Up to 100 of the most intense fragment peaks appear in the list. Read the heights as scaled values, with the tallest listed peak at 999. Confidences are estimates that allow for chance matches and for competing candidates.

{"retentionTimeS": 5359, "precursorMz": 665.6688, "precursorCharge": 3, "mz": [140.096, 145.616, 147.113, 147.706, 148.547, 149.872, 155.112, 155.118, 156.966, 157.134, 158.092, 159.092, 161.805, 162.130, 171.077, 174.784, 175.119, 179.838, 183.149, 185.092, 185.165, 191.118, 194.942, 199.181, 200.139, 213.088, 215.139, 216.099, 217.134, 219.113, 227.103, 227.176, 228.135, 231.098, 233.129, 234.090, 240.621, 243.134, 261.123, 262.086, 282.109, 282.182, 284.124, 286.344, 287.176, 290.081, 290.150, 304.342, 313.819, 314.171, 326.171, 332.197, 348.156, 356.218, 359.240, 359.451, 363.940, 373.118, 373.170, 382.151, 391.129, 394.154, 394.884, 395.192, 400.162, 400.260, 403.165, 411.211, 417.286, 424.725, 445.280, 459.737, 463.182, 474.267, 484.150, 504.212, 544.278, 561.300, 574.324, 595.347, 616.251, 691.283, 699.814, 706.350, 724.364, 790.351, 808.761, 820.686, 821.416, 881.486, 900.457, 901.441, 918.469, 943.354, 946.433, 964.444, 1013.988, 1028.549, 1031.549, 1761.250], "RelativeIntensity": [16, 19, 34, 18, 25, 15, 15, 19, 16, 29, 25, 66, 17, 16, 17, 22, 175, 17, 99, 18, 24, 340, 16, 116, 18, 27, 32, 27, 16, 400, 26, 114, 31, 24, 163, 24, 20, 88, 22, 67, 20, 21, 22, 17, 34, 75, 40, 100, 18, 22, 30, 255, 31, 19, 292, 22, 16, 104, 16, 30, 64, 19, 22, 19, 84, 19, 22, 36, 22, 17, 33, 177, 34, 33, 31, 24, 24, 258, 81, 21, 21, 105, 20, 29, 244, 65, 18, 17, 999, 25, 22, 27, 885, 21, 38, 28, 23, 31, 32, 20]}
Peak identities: [(821.42, "y7"), (918.47, "y8"), (219.11, "b2"), (191.12, "a2"), (359.24, "y3"), (561.30, "y5"), (332.20, "b3"), (724.36, "y6"), (459.74, "y8^2"), (175.12, "y1"), (233.13, "internal PY-CO"), (199.18, "internal LL-CO"), (227.18, "internal LL"), (373.12, "internal EC[+57.0215]T-H2O"), (243.13, "internal LE"), (574.32, "b5"), (290.08, "internal EC[+57.0215]"), (262.09, "internal C[+57.0215]T"), (391.13, "internal EC[+57.0215]T"), (946.43, "b8-H2O"), (411.21, "y7^2"), (463.18, "internal PYSD"), (445.28, "b4"), (474.27, "y4"), (1031.55, "y9"), (215.14, "internal LE-CO"), (348.16, "internal PYS"), (706.35, "y6-H2O"), (964.44, "b8"), (901.44, "y8-NH3"), (213.09, "internal TE-H2O"), (158.09, "y1-NH3"), (544.28, "y5-NH3"), (504.21, "internal LEC[+57.0215]T"), (231.10, "internal TE"), (234.09, "internal C[+57.0215]T-CO"), (900.46, "y8-H2O"), (403.17, "internal LEC[+57.0215]"), (417.29, "a4"), (261.12, "internal PY"), (356.22, "internal LLE")]
Candidate: AFLLEC[+57.0215]TELPPYSDAIR, confident
PTMs: carbamidomethylation on C6; Chemical formula: C90H139N21O28S; Calculated mass: 1993.9819 Da; Explained intensity: 77%; Backbone bonds with an ion: 12 of 16; Measured neutral mass: 1993.985 Da; Order not shown by the fragments: A1-F2, C6-E8, A15-I16

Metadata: Protein cleavage by trypsin. Acquisition instrument: Q Exactive.